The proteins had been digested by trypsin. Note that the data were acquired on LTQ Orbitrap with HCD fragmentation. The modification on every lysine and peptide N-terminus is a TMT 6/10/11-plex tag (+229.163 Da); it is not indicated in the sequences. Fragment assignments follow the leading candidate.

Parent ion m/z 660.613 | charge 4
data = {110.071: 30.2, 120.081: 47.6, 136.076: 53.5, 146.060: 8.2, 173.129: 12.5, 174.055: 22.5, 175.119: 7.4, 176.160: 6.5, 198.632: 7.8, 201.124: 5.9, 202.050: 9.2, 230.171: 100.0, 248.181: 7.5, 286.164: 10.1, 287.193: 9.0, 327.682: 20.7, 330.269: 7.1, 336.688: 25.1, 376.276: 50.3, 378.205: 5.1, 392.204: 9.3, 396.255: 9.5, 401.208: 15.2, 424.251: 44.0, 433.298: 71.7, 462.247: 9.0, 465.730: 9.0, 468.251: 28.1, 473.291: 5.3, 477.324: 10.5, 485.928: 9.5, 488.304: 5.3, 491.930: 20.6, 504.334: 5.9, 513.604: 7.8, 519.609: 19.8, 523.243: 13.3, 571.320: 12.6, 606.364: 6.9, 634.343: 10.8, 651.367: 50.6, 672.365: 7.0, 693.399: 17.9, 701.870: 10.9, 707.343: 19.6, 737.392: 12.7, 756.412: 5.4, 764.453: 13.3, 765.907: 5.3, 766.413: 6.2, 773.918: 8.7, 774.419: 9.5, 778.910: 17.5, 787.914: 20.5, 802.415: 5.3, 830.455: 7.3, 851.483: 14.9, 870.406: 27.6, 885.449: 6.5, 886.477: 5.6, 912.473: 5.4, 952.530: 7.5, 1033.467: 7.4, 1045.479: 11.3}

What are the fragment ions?
- y1+ +K, 376.276
- y2+ +G, 433.298
- y3+ +W(diox), 651.367
- y4+ +L, 764.453
- y5+ +S, 851.483
- y6+ +T, 952.530
- b1+ +G, 287.193
- b2+ +H, 424.251
- b3+ +F, 571.320
- b3++, 286.164
- b4+ +T, 672.365
- b4++, 336.688
- b5++ +E, 401.208
- b6++ +E, 465.730
- b7+ +D, 1045.479
- b7++, 523.243
- b8++ +K, 701.870
- b8+++, 468.251
- b9++ +A, 737.392
- b9+++, 491.930
- b10++ +T, 787.914
- y3-NH3+, 634.343
- b4-H2O++, 327.682
- b5-H2O++, 392.204
- b10-H2O++, 778.910
- b12-NH3++, 886.477
- a2+, 396.255
- SL-CO internal, 173.129
- SL internal, 201.124
- DK internal, 473.291
- imm. H, 110.071
- imm. F, 120.081
- intact tag, 230.171

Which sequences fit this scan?
GHFTEEDKATITSLW(diox)GK (confidence 90%)

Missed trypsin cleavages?
The enzyme failed to cut after K8, giving a count of 1.